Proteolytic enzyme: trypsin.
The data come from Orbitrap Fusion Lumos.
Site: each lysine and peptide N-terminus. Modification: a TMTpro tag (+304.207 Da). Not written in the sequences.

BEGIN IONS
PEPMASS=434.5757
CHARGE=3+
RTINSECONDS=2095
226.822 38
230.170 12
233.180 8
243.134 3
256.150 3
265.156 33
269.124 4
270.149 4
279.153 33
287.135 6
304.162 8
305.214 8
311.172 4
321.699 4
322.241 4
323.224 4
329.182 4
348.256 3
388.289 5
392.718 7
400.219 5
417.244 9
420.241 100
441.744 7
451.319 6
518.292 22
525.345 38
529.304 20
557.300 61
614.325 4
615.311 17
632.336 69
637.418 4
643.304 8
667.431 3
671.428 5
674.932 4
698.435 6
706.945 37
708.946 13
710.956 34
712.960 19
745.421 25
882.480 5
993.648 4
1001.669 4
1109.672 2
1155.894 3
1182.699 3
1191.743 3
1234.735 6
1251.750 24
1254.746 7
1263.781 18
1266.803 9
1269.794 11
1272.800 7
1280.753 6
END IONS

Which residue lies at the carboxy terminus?
Arginine, symbol R.

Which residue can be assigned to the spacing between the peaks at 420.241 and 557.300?
The interval measures 137.059 and matches histidine (H), residue mass 137.059.

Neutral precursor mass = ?
It comes to 1300.705 Da, via (m/z − 1.00728) × 3.

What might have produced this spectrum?
- DHLNTIER, probability 0.99

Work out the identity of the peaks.
243.134: int. IE; 270.149: b2-H2O^2; 279.153: b2^2; 287.135: y2-NH3; 304.162: y2; 305.214: cleaved tag; 311.172: int. LNT-H2O; 329.182: int. LNT; 392.718: b4^2; 400.219: y3-NH3; 417.244: y3; 420.241: b1; 441.744: y7^2; 518.292: y4; 529.304: a2; 557.300: b2; 614.325: y5-H2O; 615.311: y5-NH3; 632.336: y5; 745.421: y6; 882.480: y7

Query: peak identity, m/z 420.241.
The ion b1 accounts for m/z 420.241: the first residue (D), charge 1+.

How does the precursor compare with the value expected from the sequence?
Error -0.6 ppm vs. calculated m/z 434.5759.